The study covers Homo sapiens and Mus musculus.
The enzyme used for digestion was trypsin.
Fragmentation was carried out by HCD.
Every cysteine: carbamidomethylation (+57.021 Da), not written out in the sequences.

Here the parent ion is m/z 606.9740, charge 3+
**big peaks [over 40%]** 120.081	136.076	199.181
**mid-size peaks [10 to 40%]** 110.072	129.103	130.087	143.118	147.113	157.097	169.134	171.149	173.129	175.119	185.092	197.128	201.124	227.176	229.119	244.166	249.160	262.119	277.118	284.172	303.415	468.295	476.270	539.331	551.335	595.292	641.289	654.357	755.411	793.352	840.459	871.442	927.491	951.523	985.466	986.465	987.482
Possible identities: {"SPYPSFNVSSDVAALHK": 0.98}
Mods: none
Calculated mass: 1817.8948 Da
Precursor mass error: +2.9 ppm
Explained intensity: 51%
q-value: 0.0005
Protein match: Annexin A1 (Anxa1, P10107)
Position in protein: 37-53
Species: Mus musculus
Peptide ends: one end was not made by the enzyme
Assignments: y1 +K at 147.113, y2 +H at 284.172, y4 +AL at 468.295, y5 +A at 539.331, y8 +SDV at 840.459, y9 +S at 927.491, b2 +SP at 185.092, b7 at 793.352, y1-H2O at 129.103, y1-NH3 at 130.087, a2 at 157.097, internal FN at 262.119, H immonium at 110.072, F immonium at 120.081, Y immonium at 136.076